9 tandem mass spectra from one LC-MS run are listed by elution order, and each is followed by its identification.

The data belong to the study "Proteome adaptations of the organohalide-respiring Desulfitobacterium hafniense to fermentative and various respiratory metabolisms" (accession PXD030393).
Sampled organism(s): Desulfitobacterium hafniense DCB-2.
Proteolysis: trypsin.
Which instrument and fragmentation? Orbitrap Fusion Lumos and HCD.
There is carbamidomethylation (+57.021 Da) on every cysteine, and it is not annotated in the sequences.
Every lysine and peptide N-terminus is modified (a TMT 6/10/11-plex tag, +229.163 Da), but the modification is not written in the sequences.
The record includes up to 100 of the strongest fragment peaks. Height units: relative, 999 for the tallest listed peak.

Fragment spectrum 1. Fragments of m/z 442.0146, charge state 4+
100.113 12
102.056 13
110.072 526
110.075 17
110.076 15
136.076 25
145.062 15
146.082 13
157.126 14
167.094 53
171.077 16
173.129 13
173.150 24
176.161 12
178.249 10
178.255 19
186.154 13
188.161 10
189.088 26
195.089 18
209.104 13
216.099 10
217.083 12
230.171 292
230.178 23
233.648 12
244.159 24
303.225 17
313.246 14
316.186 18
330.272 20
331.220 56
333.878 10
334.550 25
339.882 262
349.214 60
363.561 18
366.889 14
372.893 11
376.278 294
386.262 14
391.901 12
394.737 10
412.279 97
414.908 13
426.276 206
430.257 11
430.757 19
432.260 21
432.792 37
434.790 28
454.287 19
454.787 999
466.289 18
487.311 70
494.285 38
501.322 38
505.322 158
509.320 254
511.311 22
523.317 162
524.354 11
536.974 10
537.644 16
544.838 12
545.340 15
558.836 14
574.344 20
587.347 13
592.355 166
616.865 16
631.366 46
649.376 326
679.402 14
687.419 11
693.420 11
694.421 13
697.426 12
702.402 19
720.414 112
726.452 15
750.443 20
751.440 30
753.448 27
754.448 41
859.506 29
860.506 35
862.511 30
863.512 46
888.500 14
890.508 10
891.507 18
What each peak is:
- 376.278: y1
- 505.322: y2
- 592.355: y3
- 649.376: y4
- 720.414: y5
- 331.220: b1
- 494.285: b2
- 426.276: b3++
- 454.787: b4++
- 523.317: b5++
- 349.214: b5+++
- 558.836: b6++
- 372.893: b6+++
- 587.347: b7++
- 391.901: b7+++
- 487.311: y2-H2O
- 244.159: y2-H2O++
- 574.344: y3-H2O
- 631.366: y4-H2O
- 316.186: y4-H2O++
- 702.402: y5-H2O
- 303.225: a1
- 466.289: a2
- 145.062: int. GS
- 167.094: int. GH-CO
- 189.088: int. SE-CO
- 195.089: int. GH
- 209.104: int. HA
- 216.099: int. AGS
- 217.083: int. SE
- 102.056: immonium E
- 110.072: immonium H
- 136.076: immonium Y
- 230.171: tag ion
Peptide call: TYKGHAGSEK [0.99]
Modified residues: only the fixed ones
Calculated mass: 1764.0139 Da
Bonds covered: 9 of 9
Organism: Desulfitobacterium hafniense
Measured neutral mass: 1764.029 Da

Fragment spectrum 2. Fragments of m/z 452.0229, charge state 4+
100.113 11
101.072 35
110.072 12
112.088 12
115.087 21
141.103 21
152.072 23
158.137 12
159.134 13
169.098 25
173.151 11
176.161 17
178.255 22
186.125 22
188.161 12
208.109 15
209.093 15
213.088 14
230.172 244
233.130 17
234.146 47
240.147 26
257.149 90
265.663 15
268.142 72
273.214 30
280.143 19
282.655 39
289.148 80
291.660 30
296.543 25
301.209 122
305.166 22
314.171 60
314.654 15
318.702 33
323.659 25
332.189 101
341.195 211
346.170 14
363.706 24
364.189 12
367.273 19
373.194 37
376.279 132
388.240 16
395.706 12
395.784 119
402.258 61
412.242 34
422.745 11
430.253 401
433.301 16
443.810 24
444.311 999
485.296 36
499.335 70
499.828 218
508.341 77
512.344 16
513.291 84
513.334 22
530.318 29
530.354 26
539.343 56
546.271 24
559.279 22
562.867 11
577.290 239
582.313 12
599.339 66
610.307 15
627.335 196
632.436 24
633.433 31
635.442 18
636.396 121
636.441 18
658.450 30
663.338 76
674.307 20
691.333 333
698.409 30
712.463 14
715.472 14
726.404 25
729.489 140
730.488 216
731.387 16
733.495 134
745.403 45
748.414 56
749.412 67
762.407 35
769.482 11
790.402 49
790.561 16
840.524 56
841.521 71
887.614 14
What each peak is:
- 376.279: y1
- 367.273: y2++
- 790.561: y3
- 395.784: y3++
- 887.614: y4
- 444.311: y4++
- 296.543: y4+++
- 508.341: y5++
- 301.209: b1
- 430.253: b2
- 577.290: b3
- 691.333: b4
- 790.402: b5
- 499.828: y5-NH3++
- 412.242: b2-H2O
- 513.291: b3-CH4SO
- 559.279: b3-H2O
- 627.335: b4-CH4SO
- 674.307: b4-NH3
- 726.404: b5-CH4SO
- 273.214: a1
- 402.258: a2
- 663.338: a4
- 762.407: a5
- 512.344: int. PGK
- 101.072: immonium Q
- 230.172: tag ion
Peptide call: AEM[Oxidation]NVQPGKK [0.99]
Modified residues: oxidation on M3
Calculated mass: 1804.0485 Da
Bonds covered: 9 of 9
Organism: Desulfitobacterium hafniense
Measured neutral mass: 1804.062 Da

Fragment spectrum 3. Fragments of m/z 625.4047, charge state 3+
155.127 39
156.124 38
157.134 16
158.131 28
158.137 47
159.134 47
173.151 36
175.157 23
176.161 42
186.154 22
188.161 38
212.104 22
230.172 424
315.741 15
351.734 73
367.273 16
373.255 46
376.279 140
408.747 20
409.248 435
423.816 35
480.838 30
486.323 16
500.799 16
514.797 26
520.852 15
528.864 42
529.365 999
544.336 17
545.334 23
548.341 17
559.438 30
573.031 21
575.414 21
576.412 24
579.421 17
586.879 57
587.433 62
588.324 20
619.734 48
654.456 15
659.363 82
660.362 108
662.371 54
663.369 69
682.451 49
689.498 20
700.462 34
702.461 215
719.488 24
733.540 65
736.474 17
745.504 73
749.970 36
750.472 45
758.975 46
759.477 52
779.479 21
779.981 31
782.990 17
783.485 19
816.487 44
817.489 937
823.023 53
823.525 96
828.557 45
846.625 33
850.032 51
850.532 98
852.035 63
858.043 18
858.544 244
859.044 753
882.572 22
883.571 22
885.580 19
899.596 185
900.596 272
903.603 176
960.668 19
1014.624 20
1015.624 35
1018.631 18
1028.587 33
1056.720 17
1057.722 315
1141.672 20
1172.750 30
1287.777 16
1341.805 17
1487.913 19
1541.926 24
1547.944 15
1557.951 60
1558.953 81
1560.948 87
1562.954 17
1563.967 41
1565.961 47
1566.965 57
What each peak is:
- 376.279: y1
- 733.540: y2
- 367.273: y2++
- 846.625: y3
- 423.816: y3++
- 960.668: y4
- 480.838: y4++
- 1057.722: y5
- 529.365: y5++
- 1172.750: y6
- 586.879: y6++
- 1287.777: y7
- 587.433: b1
- 702.461: b2
- 351.734: b2++
- 817.489: b3
- 409.248: b3++
- 1028.587: b5
- 514.797: b5++
- 1141.672: b6
- 749.970: b7++
- 520.852: y5-NH3++
- 559.438: a1
- 619.734: parent-NH3+++
- 212.104: int. PN
- 682.451: int. PNLK
- 230.172: tag ion
- 750.472: b7++ M+1
Peptide call: KDDPNLKK [0.99]
Modified residues: only the fixed ones
Calculated mass: 1873.1808 Da
Bonds covered: 7 of 7
Organism: Desulfitobacterium hafniense
Measured neutral mass: 1873.192 Da

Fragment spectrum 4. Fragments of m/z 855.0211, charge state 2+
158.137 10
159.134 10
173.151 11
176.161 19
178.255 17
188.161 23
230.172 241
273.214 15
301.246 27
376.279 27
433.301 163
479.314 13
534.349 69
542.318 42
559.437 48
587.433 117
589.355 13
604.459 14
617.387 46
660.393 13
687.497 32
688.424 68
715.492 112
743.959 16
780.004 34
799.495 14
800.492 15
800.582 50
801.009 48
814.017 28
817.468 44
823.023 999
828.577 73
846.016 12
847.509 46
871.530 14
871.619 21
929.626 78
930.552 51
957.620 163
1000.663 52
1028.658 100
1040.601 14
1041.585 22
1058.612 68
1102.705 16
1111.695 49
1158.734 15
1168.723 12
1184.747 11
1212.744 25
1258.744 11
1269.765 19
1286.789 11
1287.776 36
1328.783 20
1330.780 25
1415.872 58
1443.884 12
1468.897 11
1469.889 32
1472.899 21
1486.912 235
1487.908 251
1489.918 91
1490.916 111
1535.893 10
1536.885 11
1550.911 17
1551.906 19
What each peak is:
- 376.279: y1
- 433.301: y2
- 534.349: y3
- 587.433: b1
- 715.492: b2
- 828.577: b3
- 957.620: b4
- 479.314: b4++
- 1028.658: b5
- 617.387: y4-CH4SO
- 688.424: y5-CH4SO
- 817.468: y6-CH4SO
- 930.552: y7-CH4SO
- 1058.612: y8-CH4SO
- 1111.695: b6-CH4SO
- 1212.744: b7-CH4SO
- 1258.744: b7-H2O
- 1269.765: b8-CH4SO
- 559.437: a1
- 687.497: a2
- 800.582: a3
- 929.626: a4
- 1000.663: a5
- 823.023: parent-CH4SO++
- 846.016: parent-H2O++
- 230.172: tag ion
Peptide call: KQLEAM[Oxidation]TGK [0.99]
Modified residues: oxidation on M6
Calculated mass: 1708.0162 Da
Bonds covered: 8 of 8
Organism: Desulfitobacterium hafniense
Measured neutral mass: 1708.028 Da

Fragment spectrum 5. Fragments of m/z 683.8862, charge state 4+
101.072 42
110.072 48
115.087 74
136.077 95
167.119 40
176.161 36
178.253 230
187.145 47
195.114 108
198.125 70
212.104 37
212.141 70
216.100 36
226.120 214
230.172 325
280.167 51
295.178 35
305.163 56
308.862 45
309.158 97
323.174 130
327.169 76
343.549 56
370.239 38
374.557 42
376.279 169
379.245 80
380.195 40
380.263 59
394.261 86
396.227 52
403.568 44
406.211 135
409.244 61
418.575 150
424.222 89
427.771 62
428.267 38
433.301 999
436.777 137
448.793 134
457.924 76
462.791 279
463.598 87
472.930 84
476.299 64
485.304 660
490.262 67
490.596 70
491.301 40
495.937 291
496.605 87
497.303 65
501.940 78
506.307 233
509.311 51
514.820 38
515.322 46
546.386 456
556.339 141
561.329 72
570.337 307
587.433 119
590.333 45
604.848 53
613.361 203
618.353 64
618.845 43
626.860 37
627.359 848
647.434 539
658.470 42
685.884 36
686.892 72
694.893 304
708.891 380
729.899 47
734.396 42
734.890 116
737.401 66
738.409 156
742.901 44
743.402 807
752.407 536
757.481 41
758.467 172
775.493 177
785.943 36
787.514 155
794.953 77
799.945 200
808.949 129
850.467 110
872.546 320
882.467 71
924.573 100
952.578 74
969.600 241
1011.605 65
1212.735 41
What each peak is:
- 376.279: y1
- 433.301: y2
- 546.386: y3
- 647.434: y4
- 775.493: y5
- 872.546: y6
- 436.777: y6++
- 969.600: y7
- 485.304: y7++
- 587.433: b1
- 658.470: b2
- 787.514: b3
- 394.261: b3++
- 924.573: b4
- 462.791: b4++
- 308.862: b4+++
- 1011.605: b5
- 506.307: b5++
- 570.337: b6++
- 627.359: b7++
- 418.575: b7+++
- 708.891: b8++
- 472.930: b8+++
- 752.407: b9++
- 501.940: b9+++
- 808.949: b10++
- 882.467: b11++
- 757.481: y5-H2O
- 758.467: y5-NH3
- 379.245: y5-H2O++
- 427.771: y6-H2O++
- 428.267: y6-NH3++
- 952.578: y7-NH3
- 476.299: y7-H2O++
- 497.303: b5-H2O++
- 561.329: b6-H2O++
- 618.353: b7-H2O++
- 618.845: b7-NH3++
- 743.402: b9-H2O++
- 799.945: b10-H2O++
- 167.119: int. PP-CO
- 195.114: int. PP
- 198.125: int. PQ-CO
- 216.100: int. SQ
- 226.120: int. PQ
- 309.158: int. PQT-H2O
- 323.174: int. PPQ
- 327.169: int. PQT
- 424.222: int. PPQT
- 101.072: immonium Q
- 110.072: immonium H
- 136.077: immonium Y
- 230.172: tag ion
Peptide call: KAEHSQNYSLM[Oxidation]PPQTIGK [0.99]
Modified residues: oxidation on M11
Calculated mass: 2731.4936 Da
Bonds covered: 17 of 17
Organism: Desulfitobacterium hafniense
Measured neutral mass: 2731.516 Da

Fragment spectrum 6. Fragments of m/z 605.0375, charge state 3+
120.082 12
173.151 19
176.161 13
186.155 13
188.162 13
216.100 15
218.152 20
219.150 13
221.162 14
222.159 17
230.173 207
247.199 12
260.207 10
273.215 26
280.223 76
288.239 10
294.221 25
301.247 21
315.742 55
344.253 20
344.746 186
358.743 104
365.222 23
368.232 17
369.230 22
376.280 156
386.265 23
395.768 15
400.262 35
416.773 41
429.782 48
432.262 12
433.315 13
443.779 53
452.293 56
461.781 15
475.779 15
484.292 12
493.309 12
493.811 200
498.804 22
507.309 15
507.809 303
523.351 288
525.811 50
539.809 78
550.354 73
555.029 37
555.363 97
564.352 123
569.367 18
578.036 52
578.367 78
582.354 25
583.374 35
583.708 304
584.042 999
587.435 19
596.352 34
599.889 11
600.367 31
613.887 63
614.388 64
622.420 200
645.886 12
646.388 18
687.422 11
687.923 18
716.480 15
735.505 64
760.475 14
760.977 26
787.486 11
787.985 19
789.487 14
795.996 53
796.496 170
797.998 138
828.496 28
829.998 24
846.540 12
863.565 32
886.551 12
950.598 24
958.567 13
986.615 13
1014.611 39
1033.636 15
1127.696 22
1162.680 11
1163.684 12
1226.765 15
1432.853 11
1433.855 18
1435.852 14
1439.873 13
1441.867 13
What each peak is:
- 376.280: y1
- 523.351: y2
- 622.420: y3
- 735.505: y4
- 863.565: y5
- 950.598: y6
- 587.435: b1
- 294.221: b1++
- 716.480: b2
- 358.743: b2++
- 432.262: b3++
- 475.779: b4++
- 539.809: b5++
- 596.352: b6++
- 645.886: b7++
- 846.540: y5-NH3
- 1033.636: y7-CH4SO
- 1162.680: y8-CH4SO
- 886.551: b4-CH4SO
- 1014.611: b5-CH4SO
- 1127.696: b6-CH4SO
- 1226.765: b7-CH4SO
- 583.708: parent-CH4SO+++
- 120.082: immonium F
- 230.173: tag ion
- 646.388: b7++ M+1
- 1163.684: y8-CH4SO M+1
Peptide call: KEM[Oxidation]SQIVFK [0.99]
Modified residues: oxidation on M3
Calculated mass: 1812.0788 Da
Bonds covered: 8 of 8
Organism: Desulfitobacterium hafniense
Measured neutral mass: 1812.091 Da

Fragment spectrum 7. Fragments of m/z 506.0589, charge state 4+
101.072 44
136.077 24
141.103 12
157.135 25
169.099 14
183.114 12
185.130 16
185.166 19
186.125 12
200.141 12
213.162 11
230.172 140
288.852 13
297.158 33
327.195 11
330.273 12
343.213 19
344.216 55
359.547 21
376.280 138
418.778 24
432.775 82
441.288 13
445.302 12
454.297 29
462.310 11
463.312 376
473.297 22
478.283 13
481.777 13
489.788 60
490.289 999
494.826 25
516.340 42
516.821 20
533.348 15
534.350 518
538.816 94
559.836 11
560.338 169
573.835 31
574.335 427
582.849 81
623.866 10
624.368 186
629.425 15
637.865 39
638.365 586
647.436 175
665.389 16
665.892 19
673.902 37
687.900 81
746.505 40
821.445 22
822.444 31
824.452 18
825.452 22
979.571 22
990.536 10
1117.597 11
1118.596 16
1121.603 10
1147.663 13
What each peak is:
- 376.280: y1
- 463.312: y2
- 534.350: y3
- 647.436: y4
- 746.505: y5
- 344.216: b1
- 432.775: b3++
- 979.571: b4
- 490.289: b4++
- 538.816: b5++
- 1147.663: b6
- 574.335: b6++
- 638.365: b7++
- 687.900: b8++
- 445.302: y2-H2O
- 516.340: y3-H2O
- 629.425: y4-H2O
- 481.777: b4-NH3++
- 141.103: int. PA-CO
- 157.135: int. LA-CO
- 169.099: int. PA
- 185.130: int. LA
- 185.166: int. VL-CO
- 213.162: int. VL
- 297.158: int. PAQ
- 473.297: int. KD
- 101.072: immonium Q
- 136.077: immonium Y
- 230.172: tag ion
Peptide call: NYKDPAQVLASK [0.99]
Modified residues: only the fixed ones
Calculated mass: 2020.1926 Da
Bonds covered: 10 of 11
Organism: Desulfitobacterium hafniense
Measured neutral mass: 2020.206 Da

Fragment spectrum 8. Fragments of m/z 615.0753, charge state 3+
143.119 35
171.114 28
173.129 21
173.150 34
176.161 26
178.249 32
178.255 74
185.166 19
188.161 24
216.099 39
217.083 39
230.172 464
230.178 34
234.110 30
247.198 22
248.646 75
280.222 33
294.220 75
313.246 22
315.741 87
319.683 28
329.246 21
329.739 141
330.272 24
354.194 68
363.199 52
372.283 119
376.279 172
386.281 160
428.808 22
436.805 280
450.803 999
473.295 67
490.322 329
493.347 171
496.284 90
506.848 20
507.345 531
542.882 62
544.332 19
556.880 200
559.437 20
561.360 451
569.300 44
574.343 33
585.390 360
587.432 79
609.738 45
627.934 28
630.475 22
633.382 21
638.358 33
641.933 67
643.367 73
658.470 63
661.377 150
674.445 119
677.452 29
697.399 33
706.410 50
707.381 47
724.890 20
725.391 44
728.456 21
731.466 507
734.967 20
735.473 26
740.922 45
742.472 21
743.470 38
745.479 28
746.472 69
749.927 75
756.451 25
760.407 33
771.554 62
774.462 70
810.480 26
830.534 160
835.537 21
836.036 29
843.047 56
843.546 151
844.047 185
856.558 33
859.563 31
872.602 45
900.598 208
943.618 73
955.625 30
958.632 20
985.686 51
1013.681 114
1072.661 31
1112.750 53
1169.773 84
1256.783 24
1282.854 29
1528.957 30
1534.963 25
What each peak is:
- 376.279: y1
- 490.322: y2
- 561.360: y3
- 674.445: y4
- 731.466: y5
- 830.534: y6
- 943.618: y7
- 1072.661: y8
- 1256.783: y10
- 587.432: b1
- 294.220: b1++
- 658.470: b2
- 329.739: b2++
- 771.554: b3
- 386.281: b3++
- 900.598: b4
- 450.803: b4++
- 1013.681: b5
- 507.345: b5++
- 1112.750: b6
- 556.880: b6++
- 1169.773: b7
- 585.390: b7++
- 1282.854: b8
- 641.933: b8++
- 677.452: b9++
- 473.295: y2-NH3
- 544.332: y3-NH3
- 559.437: a1
- 630.475: a2
- 872.602: a4
- 985.686: a5
- 143.119: int. GL-CO
- 171.114: int. GL
- 230.172: tag ion
Peptide call: KALELVGLANK [0.99]
Modified residues: only the fixed ones
Calculated mass: 1842.1911 Da
Bonds covered: 10 of 10
Organism: Desulfitobacterium hafniense
Measured neutral mass: 1842.204 Da

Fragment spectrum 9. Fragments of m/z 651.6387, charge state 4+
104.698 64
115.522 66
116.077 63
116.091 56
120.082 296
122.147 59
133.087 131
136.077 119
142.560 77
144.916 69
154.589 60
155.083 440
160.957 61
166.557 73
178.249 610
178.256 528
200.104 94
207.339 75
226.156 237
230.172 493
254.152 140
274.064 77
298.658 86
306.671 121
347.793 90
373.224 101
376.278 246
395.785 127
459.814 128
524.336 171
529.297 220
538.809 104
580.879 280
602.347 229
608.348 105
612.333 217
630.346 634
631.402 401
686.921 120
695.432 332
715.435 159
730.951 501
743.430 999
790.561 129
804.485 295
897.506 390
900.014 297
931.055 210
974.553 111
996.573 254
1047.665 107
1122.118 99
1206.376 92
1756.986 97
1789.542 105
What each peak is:
- 376.278: y1
- 790.561: y3
- 395.785: y3++
- 459.814: y4++
- 1047.665: y5
- 524.336: y5++
- 580.879: y6++
- 631.402: y7++
- 695.432: y8++
- 730.951: y9++
- 804.485: y10++
- 931.055: y13++
- 529.297: b3
- 630.346: b4
- 743.430: b5
- 897.506: b7
- 996.573: b8
- 686.921: y8-NH3++
- 612.333: b4-H2O
- 602.347: a4
- 715.435: a5
- 155.083: int. PG
- 200.104: int. AQ
- 254.152: int. PGV
- 120.082: immonium F
- 230.172: tag ion
Peptide call: NQGTLPGVFAQTLEQGKK [0.99]
Modified residues: only the fixed ones
Calculated mass: 2602.5051 Da
Bonds covered: 13 of 17
Organism: Desulfitobacterium hafniense
Measured neutral mass: 2602.526 Da